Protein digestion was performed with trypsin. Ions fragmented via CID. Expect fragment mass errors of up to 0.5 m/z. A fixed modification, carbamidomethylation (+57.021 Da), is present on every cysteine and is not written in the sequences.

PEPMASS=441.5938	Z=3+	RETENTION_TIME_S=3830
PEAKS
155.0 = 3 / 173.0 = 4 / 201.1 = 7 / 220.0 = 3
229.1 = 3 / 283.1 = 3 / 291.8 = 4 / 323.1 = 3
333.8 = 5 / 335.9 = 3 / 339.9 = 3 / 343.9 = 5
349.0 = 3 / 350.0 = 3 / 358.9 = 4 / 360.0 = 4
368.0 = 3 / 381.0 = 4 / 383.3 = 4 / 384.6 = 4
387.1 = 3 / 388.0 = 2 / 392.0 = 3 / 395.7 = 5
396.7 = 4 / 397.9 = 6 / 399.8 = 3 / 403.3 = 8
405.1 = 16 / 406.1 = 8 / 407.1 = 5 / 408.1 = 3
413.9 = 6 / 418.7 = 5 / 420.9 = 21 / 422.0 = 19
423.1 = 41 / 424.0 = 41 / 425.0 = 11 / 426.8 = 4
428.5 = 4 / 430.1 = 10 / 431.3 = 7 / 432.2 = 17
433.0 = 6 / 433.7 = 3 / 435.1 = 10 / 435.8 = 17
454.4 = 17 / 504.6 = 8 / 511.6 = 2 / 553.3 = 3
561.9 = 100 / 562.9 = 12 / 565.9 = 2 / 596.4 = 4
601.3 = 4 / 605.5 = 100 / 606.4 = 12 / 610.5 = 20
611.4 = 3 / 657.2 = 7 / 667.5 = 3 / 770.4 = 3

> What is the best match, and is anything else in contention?
LSDVLELVGIHK - 99%

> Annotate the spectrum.
- y4, 454.4
- y10^2, 561.9
- y11^2, 605.5
- b2, 201.1
- b6, 657.2
- b7, 770.4
- b8^2, 435.1

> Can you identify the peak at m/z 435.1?
It is b8^2 at m/z 435.1: the first 8 residues (LSDVLELV), charge 2+.